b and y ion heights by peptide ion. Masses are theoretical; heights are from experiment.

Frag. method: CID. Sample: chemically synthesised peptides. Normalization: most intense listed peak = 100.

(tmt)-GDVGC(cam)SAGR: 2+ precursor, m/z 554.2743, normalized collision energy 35
{175.119, 7} = y1, {232.140, 3} = y2, {287.192, 8} = b1, {303.178, 3} = y3
{304.134, 4} = y6^2, {353.669, 1} = y7^2, {390.210, 6} = y4, {402.219, 100} = b2
{411.182, 1} = y8^2, {501.287, 18} = b3, {558.308, 6} = b4, {607.262, 12} = y6
{706.330, 97} = y7, {718.339, 16} = b5, {805.371, 12} = b6, {821.357, 4} = y8
{876.408, 17} = b7, {933.430, 19} = b8

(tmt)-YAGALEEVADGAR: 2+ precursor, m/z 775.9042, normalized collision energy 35
{303.178, 58} = y3, {393.234, 17} = b1, {418.204, 4} = y4, {464.271, 12} = b2
{489.242, 4} = y5, {521.292, 7} = b3, {588.310, 20} = y6, {592.329, 18} = b4
{705.413, 16} = b5, {717.353, 14} = y7, {834.456, 23} = b6, {846.395, 7} = y8
{959.479, 11} = y9, {963.498, 29} = b7, {1030.516, 5} = y10, {1062.567, 16} = b8
{1087.538, 23} = y11, {1133.604, 8} = b9, {1158.575, 27} = y12, {1248.631, 100} = b10
{1305.652, 3} = b11, {1376.690, 5} = b12

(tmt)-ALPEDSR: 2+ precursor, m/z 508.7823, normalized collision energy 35
{175.119, 4} = y1, {262.151, 81} = y2, {301.207, 3} = b1, {377.178, 5} = y3
{414.291, 10} = b2, {603.273, 3} = y5, {640.387, 6} = b4, {716.357, 2} = y6
{755.414, 100} = b5, {842.446, 2} = b6

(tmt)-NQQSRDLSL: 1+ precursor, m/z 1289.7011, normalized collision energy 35
{472.272, 10} = b2, {600.330, 16} = b3, {603.346, 3} = y5, {687.362, 12} = b4
{690.378, 7} = y6, {818.437, 6} = y7, {843.463, 32} = b5, {946.495, 6} = y8
{958.490, 100} = b6, {1071.574, 14} = b7, {1158.606, 29} = b8

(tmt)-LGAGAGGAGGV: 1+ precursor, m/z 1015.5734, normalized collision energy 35
{400.276, 13} = b2, {471.313, 10} = b3, {488.246, 4} = y7, {528.334, 44} = b4
{545.268, 1} = y8, {599.371, 44} = b5, {616.305, 4} = y9, {656.393, 33} = b6
{673.326, 2} = y10, {713.414, 55} = b7, {784.451, 73} = b8, {841.473, 82} = b9
{898.494, 100} = b10

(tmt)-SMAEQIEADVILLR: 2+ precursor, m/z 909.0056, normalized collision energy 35
{288.203, 2} = y2, {317.202, 9} = b1, {401.287, 4} = y3, {448.243, 17} = b2
{514.371, 5} = y4, {519.280, 18} = b3, {613.440, 100} = y5, {648.322, 36} = b4
{728.466, 8} = y6, {776.381, 52} = b5, {799.504, 30} = y7, {889.465, 35} = b6
{928.546, 26} = y8, {1018.508, 32} = b7, {1041.630, 25} = y9, {1089.545, 12} = b8
{1169.689, 25} = y10, {1204.572, 99} = b9, {1298.731, 21} = y11, {1303.640, 19} = b10
{1369.769, 24} = y12, {1416.724, 17} = b11, {1500.809, 16} = y13, {1529.808, 9} = b12
{1642.892, 7} = b13

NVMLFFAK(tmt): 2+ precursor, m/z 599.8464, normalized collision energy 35
{214.119, 3} = b2, {345.159, 11} = b3, {371.228, 1} = y4^2, {376.276, 100} = y1
{447.313, 32} = y2, {458.243, 12} = b4, {493.291, 10} = y6^2, {542.825, 4} = y7^2
{594.381, 17} = y3, {605.312, 3} = b5, {741.450, 30} = y4, {752.380, 17} = b6
{823.417, 13} = b7, {854.534, 11} = y5, {985.574, 7} = y6

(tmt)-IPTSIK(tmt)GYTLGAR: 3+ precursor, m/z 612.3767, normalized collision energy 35
{343.254, 30} = b1, {416.262, 1} = y4, {517.309, 2} = y5, {547.830, 3} = y8^2
{549.868, 9} = b6^2, {578.379, 2} = b7^2, {604.372, 1} = y9^2, {628.387, 1} = b4
{647.888, 4} = y10^2, {659.910, 5} = b8^2, {698.411, 2} = y11^2, {710.434, 7} = b9^2
{737.394, 8} = y7, {746.938, 100} = y12^2, {766.976, 4} = b10^2, {795.487, 11} = b11^2
{831.006, 11} = b12^2, {1318.813, 2} = b8

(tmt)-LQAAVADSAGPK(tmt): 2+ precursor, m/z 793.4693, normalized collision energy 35
{343.254, 18} = b1, {376.276, 11} = y1, {471.313, 29} = b2, {473.328, 36} = y2
{530.350, 38} = y3, {542.350, 23} = b3, {601.387, 13} = y4, {613.387, 43} = b4
{688.419, 100} = y5, {712.456, 37} = b5, {783.493, 11} = b6, {803.446, 10} = y6
{874.483, 24} = y7, {898.520, 58} = b7, {973.552, 11} = y8, {985.552, 8} = b8
{1044.589, 12} = y9, {1056.589, 6} = b9, {1113.610, 8} = b10, {1115.626, 18} = y10
{1210.663, 2} = b11, {1243.684, 6} = y11